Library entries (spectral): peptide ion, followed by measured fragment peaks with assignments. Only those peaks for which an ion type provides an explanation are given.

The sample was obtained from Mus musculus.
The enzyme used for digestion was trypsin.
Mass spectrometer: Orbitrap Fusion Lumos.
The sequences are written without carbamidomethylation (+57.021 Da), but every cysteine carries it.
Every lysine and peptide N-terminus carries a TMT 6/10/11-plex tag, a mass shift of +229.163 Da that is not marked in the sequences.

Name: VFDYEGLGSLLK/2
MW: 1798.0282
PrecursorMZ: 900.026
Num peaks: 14
120.081 16 F immonium
136.076 13 Y immonium
230.170 100 intact tag
301.244 14 a1
329.239 20 b1
376.276 40 y1
476.306 7 b2
489.359 12 y2
591.335 27 b3
689.477 4 y4
746.499 6 y5
754.399 6 b4
916.606 5 y7
940.461 9 b6
Match probability: 0.99

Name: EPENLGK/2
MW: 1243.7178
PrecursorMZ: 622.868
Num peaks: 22
199.108 4 internal PE-CO
227.103 6 internal PE
230.171 100 intact tag
331.219 46 a1
341.146 11 internal PEN
359.214 54 b1
376.277 20 y1
433.298 27 y2
454.231 3 internal PENL
456.267 2 b2
546.383 12 y3
557.314 3 a3
585.310 8 b3
614.357 2 p-NH3^2
643.400 3 y4-NH3
660.426 14 y4
671.358 3 a4
699.353 13 b4
784.443 4 a5
789.469 6 y5
812.437 5 b5
886.522 58 y6
Match probability: 0.99